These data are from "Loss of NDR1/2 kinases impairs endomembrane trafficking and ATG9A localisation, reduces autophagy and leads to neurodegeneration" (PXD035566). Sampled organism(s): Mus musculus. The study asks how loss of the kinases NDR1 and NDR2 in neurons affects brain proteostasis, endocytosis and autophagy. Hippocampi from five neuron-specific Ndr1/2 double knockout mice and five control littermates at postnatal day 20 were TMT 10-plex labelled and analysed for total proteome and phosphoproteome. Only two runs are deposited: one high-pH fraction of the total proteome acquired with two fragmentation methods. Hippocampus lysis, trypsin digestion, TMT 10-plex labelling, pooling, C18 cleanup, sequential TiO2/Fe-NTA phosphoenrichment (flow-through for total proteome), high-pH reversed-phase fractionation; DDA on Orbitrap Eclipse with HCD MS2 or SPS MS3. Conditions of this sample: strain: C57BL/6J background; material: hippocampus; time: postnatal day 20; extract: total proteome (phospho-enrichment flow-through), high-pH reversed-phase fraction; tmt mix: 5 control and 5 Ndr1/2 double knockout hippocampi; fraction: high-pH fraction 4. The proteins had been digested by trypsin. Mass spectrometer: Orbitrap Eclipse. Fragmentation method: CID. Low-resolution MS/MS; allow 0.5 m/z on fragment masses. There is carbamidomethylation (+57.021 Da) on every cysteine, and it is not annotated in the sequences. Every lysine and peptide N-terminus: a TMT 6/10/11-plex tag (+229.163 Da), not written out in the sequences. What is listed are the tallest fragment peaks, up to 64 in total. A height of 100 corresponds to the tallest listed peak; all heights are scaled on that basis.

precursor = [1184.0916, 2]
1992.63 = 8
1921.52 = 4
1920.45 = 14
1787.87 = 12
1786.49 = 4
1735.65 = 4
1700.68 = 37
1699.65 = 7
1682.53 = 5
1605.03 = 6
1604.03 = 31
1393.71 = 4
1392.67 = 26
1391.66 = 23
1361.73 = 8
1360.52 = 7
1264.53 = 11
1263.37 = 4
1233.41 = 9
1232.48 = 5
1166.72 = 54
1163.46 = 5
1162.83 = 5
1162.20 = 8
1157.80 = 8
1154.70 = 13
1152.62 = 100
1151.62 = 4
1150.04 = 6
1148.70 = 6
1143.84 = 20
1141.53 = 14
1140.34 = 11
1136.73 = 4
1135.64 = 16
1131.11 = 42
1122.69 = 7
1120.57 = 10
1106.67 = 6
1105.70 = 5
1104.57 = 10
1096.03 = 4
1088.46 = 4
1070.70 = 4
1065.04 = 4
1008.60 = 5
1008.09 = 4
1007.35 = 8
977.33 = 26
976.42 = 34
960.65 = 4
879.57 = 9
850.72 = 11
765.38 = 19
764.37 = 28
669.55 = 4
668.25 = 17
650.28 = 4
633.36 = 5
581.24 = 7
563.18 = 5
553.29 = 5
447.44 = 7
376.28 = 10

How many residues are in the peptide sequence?
The peptide has 19 residues.

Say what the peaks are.
376.28 = y1; 447.44 = y2; 633.36 = y3; 764.37 = y4; 976.42 = y6; 1104.57 = y7; 1232.48 = y9; 1360.52 = y11; 1699.65 = y15; 850.72 = y15^2; 581.24 = b3; 668.25 = b4; 1007.35 = b8; 1135.64 = b10; 1391.66 = b13; 1604.03 = b15; 563.18 = b3-H2O; 650.28 = b4-H2O; 553.29 = a3; 879.57 = y5 or b7; 977.33 = y6 isotope; 1105.70 = y7 isotope; 1136.73 = b10 isotope; 1605.03 = b15 isotope

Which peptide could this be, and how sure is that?
TSYSPGGQGAGAQPDMWAK [confident, 99%]

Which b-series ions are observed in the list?
b3, b4, b8, b10, b13 and b15.

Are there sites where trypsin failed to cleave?
No missed cleavages.